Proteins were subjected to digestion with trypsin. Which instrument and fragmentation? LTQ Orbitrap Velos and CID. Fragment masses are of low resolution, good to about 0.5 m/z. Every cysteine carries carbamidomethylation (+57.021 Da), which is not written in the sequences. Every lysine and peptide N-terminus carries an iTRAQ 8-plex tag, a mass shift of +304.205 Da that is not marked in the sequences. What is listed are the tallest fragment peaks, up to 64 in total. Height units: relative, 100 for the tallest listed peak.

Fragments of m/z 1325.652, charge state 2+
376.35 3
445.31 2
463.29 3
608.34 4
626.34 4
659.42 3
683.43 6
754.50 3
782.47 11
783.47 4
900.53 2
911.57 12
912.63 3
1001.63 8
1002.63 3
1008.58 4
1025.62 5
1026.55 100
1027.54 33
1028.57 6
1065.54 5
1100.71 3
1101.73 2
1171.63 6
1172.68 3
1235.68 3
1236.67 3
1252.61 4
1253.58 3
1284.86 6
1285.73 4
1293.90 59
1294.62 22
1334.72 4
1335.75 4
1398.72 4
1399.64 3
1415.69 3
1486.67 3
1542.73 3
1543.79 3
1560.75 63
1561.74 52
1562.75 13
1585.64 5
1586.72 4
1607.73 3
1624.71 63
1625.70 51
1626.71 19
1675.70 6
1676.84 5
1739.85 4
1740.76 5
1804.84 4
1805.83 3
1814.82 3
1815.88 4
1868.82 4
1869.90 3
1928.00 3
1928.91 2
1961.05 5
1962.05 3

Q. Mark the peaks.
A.
b1	376.35
b2-18	445.31
b2	463.29
b3-18	608.34
b3	626.34
b4	683.43
a5	754.50
b5	782.47
b5 isotope	783.47
b6	911.57
b6 isotope	912.63
b7-18	1008.58
b7	1026.55
b7 isotope	1027.54
y9	1065.54
y11	1235.68
b9	1252.61
b9 isotope	1253.58
y12	1398.72
y12 isotope	1399.64
b10	1415.69
b11	1486.67
y14-17	1607.73
y14	1624.71
y14 isotope	1625.70
y15	1739.85
y15 isotope	1740.76
b14	1814.82
b14 isotope	1815.88
y16	1868.82
y16 isotope	1869.90
b15	1928.00
b15 isotope	1928.91

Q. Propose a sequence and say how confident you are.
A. ASYGVEDPEYAVTQLAQTTM(ox)R
Conf.: 99%

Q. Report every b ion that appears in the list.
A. b1, b2, b3, b4, b5, b6, b7, b9, b10, b11, b14 and b15.

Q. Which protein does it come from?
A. Stomatin-like protein 2, mitochondrial (Stoml2, Q4FZT0, Rattus norvegicus), residues 115 to 135.

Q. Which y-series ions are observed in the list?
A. y9, y11, y12, y14, y15 and y16.